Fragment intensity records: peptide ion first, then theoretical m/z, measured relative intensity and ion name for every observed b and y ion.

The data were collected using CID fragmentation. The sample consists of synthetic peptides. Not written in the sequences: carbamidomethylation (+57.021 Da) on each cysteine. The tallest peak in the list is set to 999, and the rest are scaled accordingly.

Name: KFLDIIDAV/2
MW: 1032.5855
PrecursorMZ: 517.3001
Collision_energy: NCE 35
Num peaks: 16
189.1234 130 y2
276.1707 20 b2
304.1503 280 y3
365.7285 30 b6++
389.2547 180 b3
417.2344 370 y4
423.2420 130 b7++
458.7606 939 b8++
504.2816 70 b4
530.3184 40 y5
617.3657 709 b5
645.3454 120 y6
730.4498 899 b6
758.4294 30 y7
845.4767 490 b7
916.5139 999 b8

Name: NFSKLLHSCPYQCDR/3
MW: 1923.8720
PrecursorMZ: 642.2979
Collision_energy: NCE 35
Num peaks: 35
225.5919 22 y3++
239.1264 22 b4++
262.1186 111 b2
290.1459 44 y2
349.1506 89 b3
371.1529 333 y5++
419.6793 266 y6++
420.7400 111 b7++
450.1765 155 y3
464.2560 133 b8++
477.2456 466 b4
499.6946 133 y7++
543.2106 200 y8++
544.2713 266 b9++
578.2351 488 y4
590.3297 133 b5
592.7977 178 b10++
611.7401 377 y9++
668.2820 111 y10++
674.3293 44 b11++
703.4138 111 b6
724.8241 178 y11++
738.3586 44 b12++
741.2985 155 y5
788.8716 289 y12++
818.3740 67 b13++
832.3876 755 y13++
838.3512 999 y6
840.4727 289 b7
875.8875 200 b14++
905.9218 67 y14++
927.5047 133 b8
998.3818 155 y7
1085.4139 178 y8
1087.5353 67 b9

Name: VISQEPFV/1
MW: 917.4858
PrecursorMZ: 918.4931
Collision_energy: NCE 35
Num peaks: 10
265.1547 20 y2
362.2074 280 y3
428.2504 40 b4
491.2500 110 y4
557.2930 999 b5
619.3086 90 y5
654.3457 40 b6
706.3406 200 y6
801.4141 290 b7
819.4247 20 y7

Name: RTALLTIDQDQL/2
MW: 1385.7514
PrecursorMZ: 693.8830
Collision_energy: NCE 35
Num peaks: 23
258.1561 10 b2
260.1605 20 y2
329.1932 30 b3
375.1874 30 y3
442.2773 80 b4
442.7636 30 b8++
503.2460 40 y4
506.7929 30 b9++
555.3613 250 b5
564.3064 70 b10++
618.2729 230 y5
628.3357 999 b11++
656.4090 140 b6
731.3570 50 y6
769.4930 290 b7
832.4047 150 y7
884.5200 80 b8
945.4888 60 y8
1012.5786 100 b9
1058.5729 20 y9
1127.6055 110 b10
1129.6100 20 y10
1255.6641 20 b11

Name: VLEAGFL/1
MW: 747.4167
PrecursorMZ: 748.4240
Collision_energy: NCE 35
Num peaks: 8
279.1703 20 y2
342.2024 30 b3
407.2289 70 y4
413.2395 80 b4
470.2609 100 b5
536.2715 90 y5
617.3293 999 b6
649.3555 10 y6

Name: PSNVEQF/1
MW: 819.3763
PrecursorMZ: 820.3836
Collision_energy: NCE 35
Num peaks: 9
294.1448 30 y2
299.1350 180 b3
398.2034 380 b4
423.1874 50 y3
522.2559 20 y4
527.2460 679 b5
636.2988 60 y5
655.3046 999 b6
723.3308 10 y6

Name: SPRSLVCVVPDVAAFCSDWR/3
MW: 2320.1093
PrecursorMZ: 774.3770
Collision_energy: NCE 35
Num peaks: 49
341.1932 30 b3
361.1983 220 y2
362.1476 50 y5++
400.7078 60 b7++
428.2252 30 b4
435.6818 50 y6++
450.2420 480 b8++
471.2003 40 y7++
476.2252 120 y3
499.7762 519 b9++
506.7189 30 y8++
541.3093 40 b5
548.3026 50 b10++
556.2531 60 y9++
563.2573 280 y4
605.8161 120 b11++
613.7666 20 y10++
640.3777 120 b6
655.3503 470 b12++
662.2930 999 y11++
690.8688 559 b13++
711.8271 100 y12++
723.2879 519 y5
726.3874 889 b14++
761.3614 70 y13++
800.4083 569 b7
841.3767 60 y14++
870.3563 649 y6
879.9370 460 b16++
890.9109 30 y15++
899.4767 300 b8
923.4529 280 b17++
941.3934 450 y7
947.4529 40 y16++
980.9664 430 b18++
990.9689 50 y17++
998.5452 889 b9
1012.4305 360 y8
1074.0061 130 b19++
1095.5979 30 b10
1111.4989 40 y9
1117.5459 30 y19++
1210.6249 10 b11
1226.5259 20 y10
1309.6932 30 b12
1323.5786 729 y11
1380.7303 10 b13
1422.6471 20 y12
1451.7675 20 b14

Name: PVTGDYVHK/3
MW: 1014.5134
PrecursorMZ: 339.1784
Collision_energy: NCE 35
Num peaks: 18
147.1128 40 y1
192.1237 30 y3++
197.1284 100 b2
273.6554 999 y4++
284.1717 130 y2
298.1761 60 b3
331.1689 110 y5++
355.1976 30 b4
359.6796 40 y6++
383.2401 140 y3
410.2034 759 y7++
435.2112 90 b8++
459.7376 200 y8++
470.2245 480 b5
546.3035 40 y4
633.2878 70 b6
661.3304 30 y5
718.3519 30 y6

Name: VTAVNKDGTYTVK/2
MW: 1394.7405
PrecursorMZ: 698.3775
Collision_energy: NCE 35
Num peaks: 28
201.1234 10 b2
246.1812 60 y2
272.1605 110 b3
347.2289 100 y3
371.2289 80 b4
456.2453 20 y8++
485.2718 70 b5
510.2922 70 y4
513.2667 200 y9++
562.8010 300 y10++
575.7906 30 b11++
598.3195 999 y11++
611.3399 50 y5
613.3668 70 b6
625.3248 10 b12++
648.8433 689 y12++
668.3614 559 y6
728.3937 270 b7
783.3883 689 y7
785.4152 20 b8
886.4629 50 b9
911.4833 380 y8
1025.5262 969 y9
1049.5262 110 b10
1124.5946 180 y10
1150.5739 100 b11
1195.6317 190 y11
1249.6423 140 b12

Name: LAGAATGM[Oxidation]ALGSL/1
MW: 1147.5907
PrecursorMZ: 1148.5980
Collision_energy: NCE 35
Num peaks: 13
542.2933 23 b7
607.3120 45 y6
664.3334 68 y7
689.3287 148 b8
760.3658 318 b9
765.3811 136 y8
836.4182 148 y9
873.4499 670 b10
907.4553 11 y10
930.4713 182 b11
964.4768 329 y11
1017.5034 999 b12
1035.5139 148 y12

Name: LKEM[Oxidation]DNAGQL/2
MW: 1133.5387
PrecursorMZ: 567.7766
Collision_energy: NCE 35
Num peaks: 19
242.1863 83 b2
260.1605 73 y2
317.1819 52 y3
371.2289 42 b3
374.1707 10 b6++
388.2191 52 y4
409.6893 31 b7++
438.2000 31 b8++
502.2620 999 y5
511.2346 62 y9++
518.2643 291 b4
617.2889 62 y6
633.2913 62 b5
747.3342 83 b6
764.3243 21 y7
818.3713 219 b7
875.3928 156 b8
893.3669 125 y8
1003.4513 83 b9